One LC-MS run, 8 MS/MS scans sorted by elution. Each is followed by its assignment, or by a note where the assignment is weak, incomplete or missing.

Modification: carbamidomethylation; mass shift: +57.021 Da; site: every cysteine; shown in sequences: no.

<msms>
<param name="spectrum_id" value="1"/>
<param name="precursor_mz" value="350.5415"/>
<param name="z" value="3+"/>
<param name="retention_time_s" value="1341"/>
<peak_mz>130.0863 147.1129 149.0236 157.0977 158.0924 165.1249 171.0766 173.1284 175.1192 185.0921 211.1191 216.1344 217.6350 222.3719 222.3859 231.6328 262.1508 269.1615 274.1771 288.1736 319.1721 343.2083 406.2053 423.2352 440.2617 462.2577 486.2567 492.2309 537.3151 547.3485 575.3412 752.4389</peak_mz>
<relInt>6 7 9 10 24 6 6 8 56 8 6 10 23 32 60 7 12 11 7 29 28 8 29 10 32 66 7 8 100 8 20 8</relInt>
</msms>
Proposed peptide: LSPSKPPPAR
Probability correct: 90%
Other possibilities: none close
Modified residues: none; Calculated monoisotopic mass: 1048.6029 Da; Mass error: -0.2 ppm; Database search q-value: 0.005
Peak annotations: y1 +R 175.1192 | y3 +PA 343.2083 | y4 +P 440.2617 | y5 +P 537.3151 | y5^2 269.1615 | y7 +SK 752.4389 | y1-NH3 158.0924 | y4-NH3 423.2352 | a2 173.1284

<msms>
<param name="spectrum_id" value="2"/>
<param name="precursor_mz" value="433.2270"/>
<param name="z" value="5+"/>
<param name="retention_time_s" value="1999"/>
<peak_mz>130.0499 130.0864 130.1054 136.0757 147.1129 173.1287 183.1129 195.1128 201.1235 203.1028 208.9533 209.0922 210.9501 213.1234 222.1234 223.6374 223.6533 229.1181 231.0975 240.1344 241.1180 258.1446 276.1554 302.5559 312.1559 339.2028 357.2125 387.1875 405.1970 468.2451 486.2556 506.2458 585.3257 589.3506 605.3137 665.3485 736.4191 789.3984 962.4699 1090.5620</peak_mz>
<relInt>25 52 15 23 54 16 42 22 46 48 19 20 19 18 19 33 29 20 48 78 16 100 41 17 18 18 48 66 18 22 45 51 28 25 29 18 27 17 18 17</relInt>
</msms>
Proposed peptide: unknown

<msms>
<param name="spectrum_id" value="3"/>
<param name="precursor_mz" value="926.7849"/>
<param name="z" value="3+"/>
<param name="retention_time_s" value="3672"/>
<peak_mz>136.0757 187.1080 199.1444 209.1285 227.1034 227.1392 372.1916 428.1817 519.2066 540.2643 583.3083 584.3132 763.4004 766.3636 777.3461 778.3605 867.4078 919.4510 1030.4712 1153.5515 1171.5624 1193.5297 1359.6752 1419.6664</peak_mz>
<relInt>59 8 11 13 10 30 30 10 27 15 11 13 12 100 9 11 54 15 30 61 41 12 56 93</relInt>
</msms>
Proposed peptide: no reliable match

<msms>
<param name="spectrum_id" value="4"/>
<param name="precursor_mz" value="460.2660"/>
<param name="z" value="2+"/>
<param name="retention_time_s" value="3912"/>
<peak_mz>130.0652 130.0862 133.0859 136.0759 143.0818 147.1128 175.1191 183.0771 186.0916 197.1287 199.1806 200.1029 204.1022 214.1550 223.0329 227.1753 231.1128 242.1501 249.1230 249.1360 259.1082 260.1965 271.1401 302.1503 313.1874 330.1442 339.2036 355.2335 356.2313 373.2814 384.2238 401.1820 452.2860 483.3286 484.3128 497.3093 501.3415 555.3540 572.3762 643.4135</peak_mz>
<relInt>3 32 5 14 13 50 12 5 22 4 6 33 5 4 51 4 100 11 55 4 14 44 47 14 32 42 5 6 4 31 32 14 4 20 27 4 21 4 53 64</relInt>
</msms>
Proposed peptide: EFAAQLLK
Probability correct: 98%
Other possibilities: none close
Modified residues: none; Calculated monoisotopic mass: 918.5175 Da; Mass error: -0.0 ppm; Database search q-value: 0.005
Peak annotations: y1 +K 147.1128 | y2 +L 260.1965 | y3 +L 373.2814 | y4 +Q 501.3415 | y5 +A 572.3762 | y6 +A 643.4135 | y1-NH3 130.0862 | y4-H2O 483.3286 | y4-NH3 484.3128 | y5-NH3 555.3540 | b2-H2O 259.1082 | b3-H2O 330.1442 | b4-H2O 401.1820 | a2 249.1230 | internal-AA 143.0818 | internal-LL-CO 199.1806 | internal-AQ 200.1029 | internal-QL-CO 214.1550 | internal-LL 227.1753 | internal-QL 242.1501 | internal-AAQ 271.1401 | internal-AQL 313.1874 | internal-QLL 355.2335 | internal-AAQL 384.2238

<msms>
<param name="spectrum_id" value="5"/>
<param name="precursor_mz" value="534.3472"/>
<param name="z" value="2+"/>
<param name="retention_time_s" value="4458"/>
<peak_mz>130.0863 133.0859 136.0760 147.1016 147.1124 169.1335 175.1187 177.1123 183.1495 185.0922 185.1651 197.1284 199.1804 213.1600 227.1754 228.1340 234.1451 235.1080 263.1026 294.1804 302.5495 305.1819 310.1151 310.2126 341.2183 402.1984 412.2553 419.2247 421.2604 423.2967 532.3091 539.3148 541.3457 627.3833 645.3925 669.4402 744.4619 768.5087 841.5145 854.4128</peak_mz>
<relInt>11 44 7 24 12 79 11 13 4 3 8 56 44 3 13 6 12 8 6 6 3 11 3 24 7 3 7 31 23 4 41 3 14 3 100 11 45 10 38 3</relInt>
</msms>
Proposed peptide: LLPVIINASK
Probability correct: 98%
Other possibilities: none close
Modified residues: none; Calculated monoisotopic mass: 1066.6750 Da; Mass error: +4.5 ppm; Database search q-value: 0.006
Peak annotations: y1 +K 147.1124 | y2 +S 234.1451 | y3 +A 305.1819 | y4 +N 419.2247 | y5 +I 532.3091 | y6 +I 645.3925 | y7 +V 744.4619 | y8 +P 841.5145 | y8^2 421.2604 | b2 +LL 227.1754 | b4 +PV 423.2967 | y1-NH3 130.0863 | y4-NH3 402.1984 | y6-H2O 627.3833 | y8-H2O^2 412.2553 | a2 199.1804 | internal-PV-CO 169.1335 | internal-VI-CO 185.1651 | internal-PV 197.1284 | internal-VI 213.1600 | internal-IN 228.1340 | internal-LPV 310.2126 | internal-IIN 341.2183

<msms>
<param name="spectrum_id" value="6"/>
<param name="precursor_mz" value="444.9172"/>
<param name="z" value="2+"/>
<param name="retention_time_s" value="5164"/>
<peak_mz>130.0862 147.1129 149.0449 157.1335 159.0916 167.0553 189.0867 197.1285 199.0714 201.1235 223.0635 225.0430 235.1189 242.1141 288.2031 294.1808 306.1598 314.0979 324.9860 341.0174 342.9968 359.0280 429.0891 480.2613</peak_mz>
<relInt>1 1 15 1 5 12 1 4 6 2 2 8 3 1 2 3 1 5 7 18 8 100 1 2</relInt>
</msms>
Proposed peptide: no peptide assigned

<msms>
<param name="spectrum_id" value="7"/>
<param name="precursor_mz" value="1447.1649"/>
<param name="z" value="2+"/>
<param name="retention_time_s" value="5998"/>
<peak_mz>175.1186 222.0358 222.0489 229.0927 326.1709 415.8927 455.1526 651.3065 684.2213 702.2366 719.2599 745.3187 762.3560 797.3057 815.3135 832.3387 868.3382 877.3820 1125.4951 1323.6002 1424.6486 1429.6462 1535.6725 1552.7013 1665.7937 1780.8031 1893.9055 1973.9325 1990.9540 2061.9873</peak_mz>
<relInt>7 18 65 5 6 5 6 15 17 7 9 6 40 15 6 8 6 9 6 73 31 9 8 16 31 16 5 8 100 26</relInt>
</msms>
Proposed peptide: not identified

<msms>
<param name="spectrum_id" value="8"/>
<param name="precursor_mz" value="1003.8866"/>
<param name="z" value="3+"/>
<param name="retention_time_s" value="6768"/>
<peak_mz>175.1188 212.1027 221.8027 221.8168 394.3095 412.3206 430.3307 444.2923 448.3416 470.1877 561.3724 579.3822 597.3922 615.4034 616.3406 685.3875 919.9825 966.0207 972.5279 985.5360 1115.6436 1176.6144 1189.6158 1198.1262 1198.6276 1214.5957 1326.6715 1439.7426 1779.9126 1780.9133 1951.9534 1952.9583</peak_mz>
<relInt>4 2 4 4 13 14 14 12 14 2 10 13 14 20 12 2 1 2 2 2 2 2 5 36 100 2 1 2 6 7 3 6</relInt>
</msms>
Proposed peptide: unidentified

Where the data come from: This sample is of Cajanus cajan origin. Sample conditions: material: leaf. Proteolysis: trypsin. The instrument was Q Exactive HF.